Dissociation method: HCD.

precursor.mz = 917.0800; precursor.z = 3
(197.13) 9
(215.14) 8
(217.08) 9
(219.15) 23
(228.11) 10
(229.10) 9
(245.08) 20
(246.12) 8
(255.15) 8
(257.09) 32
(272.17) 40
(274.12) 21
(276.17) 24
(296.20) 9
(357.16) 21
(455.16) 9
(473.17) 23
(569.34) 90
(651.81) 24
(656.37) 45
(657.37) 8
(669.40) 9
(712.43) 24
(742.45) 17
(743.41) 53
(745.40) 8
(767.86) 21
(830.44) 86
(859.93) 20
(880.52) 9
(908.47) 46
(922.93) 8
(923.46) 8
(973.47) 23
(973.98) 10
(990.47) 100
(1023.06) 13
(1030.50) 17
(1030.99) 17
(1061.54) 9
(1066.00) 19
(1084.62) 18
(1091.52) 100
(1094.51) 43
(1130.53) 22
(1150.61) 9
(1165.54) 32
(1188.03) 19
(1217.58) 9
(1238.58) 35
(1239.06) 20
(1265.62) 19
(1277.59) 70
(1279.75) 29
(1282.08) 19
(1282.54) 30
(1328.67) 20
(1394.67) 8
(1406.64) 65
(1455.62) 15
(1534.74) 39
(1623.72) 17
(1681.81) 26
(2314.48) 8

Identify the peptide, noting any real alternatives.
- WSTDEANTYFKEWTC[+57.0215]SSSPSLPR: firm

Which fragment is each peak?
ion	m/z
y2	272.17
y5	569.34
y6	656.37
y7	743.41
y8	830.44
y9	990.47
y10	1091.52
y11	1277.59
y12	1406.64
y13	1534.74
y13++	767.86
y14	1681.81
y15++	922.93
y16++	973.47
y17++	1030.50
y18++	1066.00
y19++	1130.53
y20++	1188.03
y21++	1238.58
y22++	1282.08
b2	274.12
y2-NH3	255.15
y5-H2O++	276.17
b3-H2O	357.16
b12-NH3	1455.62
a2	246.12
int TD	217.08
int DE	245.08

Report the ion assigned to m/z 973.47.
The peak at m/z 973.47 belongs to y16++, i.e. the last 16 residues (TYFKEWTCSSSPSLPR), charge 2+.